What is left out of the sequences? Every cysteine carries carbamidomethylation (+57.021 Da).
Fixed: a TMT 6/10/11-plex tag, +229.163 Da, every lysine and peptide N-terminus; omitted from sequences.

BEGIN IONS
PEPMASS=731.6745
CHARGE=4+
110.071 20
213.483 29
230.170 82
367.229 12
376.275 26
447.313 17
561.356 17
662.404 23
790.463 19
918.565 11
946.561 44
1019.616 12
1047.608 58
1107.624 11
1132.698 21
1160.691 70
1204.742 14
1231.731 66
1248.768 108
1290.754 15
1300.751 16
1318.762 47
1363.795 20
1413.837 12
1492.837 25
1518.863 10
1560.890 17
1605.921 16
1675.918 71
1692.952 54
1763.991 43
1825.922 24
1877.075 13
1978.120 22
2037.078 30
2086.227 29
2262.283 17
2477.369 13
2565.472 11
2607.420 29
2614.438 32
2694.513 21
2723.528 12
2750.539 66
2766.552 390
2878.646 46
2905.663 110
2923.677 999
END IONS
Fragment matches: 376.275 -> y1 | 447.313 -> y2 | 561.356 -> y3 | 662.404 -> y4 | 790.463 -> y5 | 1248.768 -> y7 | 1363.795 -> y8 | 1492.837 -> y9 | 1605.921 -> y10 | 1692.952 -> y11 | 1763.991 -> y12 | 1877.075 -> y13 | 1978.120 -> y14 | 2565.472 -> y17 | 946.561 -> b4 | 1047.608 -> b5 | 1160.691 -> b6 | 1231.731 -> b7 | 1318.762 -> b8 | 1560.890 -> b10 | 1675.918 -> b11 | 2262.283 -> b14 | 2477.369 -> b16 | 1300.751 -> b8-H2O | 1413.837 -> b9-H2O | 918.565 -> a4 | 1019.616 -> a5 | 1132.698 -> a6 | 2923.677 -> parent | 230.170 -> tag ion
Assignment: EKTETLASLEDTKQTNAK (99%)
PTMs: only the fixed ones
Molecular formula: C115[13C]16H223N27[15N]4O42
Precursor error: +0.1 ppm
Bonds covered: 14 of 17
Protein match: CAP-Gly domain-containing linker protein 1 (CLIP1, P30622)
Species: Homo sapiens
Precursor neutral mass: 2922.669 Da

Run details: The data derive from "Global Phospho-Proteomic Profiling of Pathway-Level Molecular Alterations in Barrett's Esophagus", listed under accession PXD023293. The sample analysed here came from Homo sapiens. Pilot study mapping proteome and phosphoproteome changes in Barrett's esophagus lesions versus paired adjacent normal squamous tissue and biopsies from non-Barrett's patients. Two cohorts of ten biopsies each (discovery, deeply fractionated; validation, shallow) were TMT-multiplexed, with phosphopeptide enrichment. Recorded for this sample: material: esophageal biopsy; multiplexed: Barrett's esophagus, paired adjacent normal and non-Barrett's control biopsies. Enzyme: trypsin. Data acquired on Q Exactive HF-X. The software merged each recognised isotope cluster into one peak at charge 1.